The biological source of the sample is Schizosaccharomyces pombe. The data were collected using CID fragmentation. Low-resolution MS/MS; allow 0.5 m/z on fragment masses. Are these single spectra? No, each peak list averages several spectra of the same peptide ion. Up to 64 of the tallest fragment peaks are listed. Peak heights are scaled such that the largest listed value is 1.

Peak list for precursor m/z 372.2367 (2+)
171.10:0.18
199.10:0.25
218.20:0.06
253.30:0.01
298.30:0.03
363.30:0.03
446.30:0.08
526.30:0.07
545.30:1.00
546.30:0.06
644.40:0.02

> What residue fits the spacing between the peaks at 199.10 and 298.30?
The interval measures 99.20 and matches valine (V), residue mass 99.07.

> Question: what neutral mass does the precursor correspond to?
742.459 Da, from (m/z − 1.00728) × 2.

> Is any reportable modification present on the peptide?
The answer is no.

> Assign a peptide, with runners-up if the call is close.
#1 VVVIDAK, probability 0.98

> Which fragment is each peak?
545.30,y5
199.10,b2
171.10,a2
446.30,y4
526.30,b5
218.20,y2
546.30,y5 13C
363.30,p-H2O++
298.30,b3
644.40,y6